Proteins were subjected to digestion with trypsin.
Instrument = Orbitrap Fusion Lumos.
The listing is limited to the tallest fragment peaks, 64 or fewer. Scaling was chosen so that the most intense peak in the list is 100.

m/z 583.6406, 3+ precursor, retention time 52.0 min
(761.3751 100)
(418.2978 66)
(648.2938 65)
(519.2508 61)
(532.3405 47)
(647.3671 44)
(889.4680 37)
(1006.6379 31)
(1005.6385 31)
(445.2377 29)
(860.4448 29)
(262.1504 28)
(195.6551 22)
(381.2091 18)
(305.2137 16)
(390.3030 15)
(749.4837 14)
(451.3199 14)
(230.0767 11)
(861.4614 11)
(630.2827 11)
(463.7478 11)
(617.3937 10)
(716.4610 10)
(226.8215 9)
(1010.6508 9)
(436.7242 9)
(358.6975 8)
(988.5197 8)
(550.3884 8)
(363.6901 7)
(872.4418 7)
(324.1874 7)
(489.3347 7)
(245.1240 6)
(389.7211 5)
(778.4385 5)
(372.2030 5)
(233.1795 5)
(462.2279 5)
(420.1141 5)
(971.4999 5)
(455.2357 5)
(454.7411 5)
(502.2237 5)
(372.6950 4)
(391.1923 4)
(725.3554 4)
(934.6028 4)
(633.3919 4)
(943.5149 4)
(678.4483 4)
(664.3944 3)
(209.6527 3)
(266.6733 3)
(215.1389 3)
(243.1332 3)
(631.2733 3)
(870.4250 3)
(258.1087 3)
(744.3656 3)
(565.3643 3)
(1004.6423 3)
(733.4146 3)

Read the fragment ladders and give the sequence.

Precursor m/z = 583.6406, charge = 3+, neutral mass = 1747.900 Da.

y ladder as read from the C-terminus, with water plus a proton (19.018) as the base:
y2 262.1504: +243.1326 = maybe R + S; order not shown
y3 391.1923: +129.0419 = E
y4 462.2279: +71.0356 = A
y5 519.2508: +57.0229 = G
y6 648.2938: +129.0430 = E
y7 761.3751: +113.0813 = L/I
y8 860.4448: +99.0697 = V
MH+ - last y ion: 888.46 = an unread stretch

In the b series, reading runs from the N-terminus and begins at a proton (1.007):
b1 418.2978: +417.2905 = L/I with the terminal +304.21
b2 532.3405: +114.0427 = N
b3 647.3671: +115.0266 = D
b5 889.4680: +242.1009 = maybe N + Q; order not shown

Result: (+304.21)-LND<242.1009>VLEGAE<243.1326>, incomplete where a mass is shown. L = Leu or Ile.

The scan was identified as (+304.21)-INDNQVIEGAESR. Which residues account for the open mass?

NQ weighs 242.102, for the gap of 242.1009.
SR weighs 243.133, for the gap of 243.1326.
Its calculated mass is 1747.903 Da, and the precursor gives 1747.900.

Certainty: high
Peak assignments: 761.3751 -> y7, 418.2978 -> b1, 648.2938 -> y6, 519.2508 -> y5, 532.3405 -> b2, 647.3671 -> b3, 889.4680 -> b5, 860.4448 -> y8, 262.1504 -> y2, 305.2137 -> cleaved tag, 390.3030 -> a1, 230.0767 -> internal-ND, 630.2827 -> y6-H2O, 872.4418 -> b5-NH3, 245.1240 -> y2-NH3, 462.2279 -> y4, 502.2237 -> y5-NH3, 391.1923 -> y3, 215.1389 -> internal-IE-CO, 243.1332 -> internal-IE, 258.1087 -> internal-EGA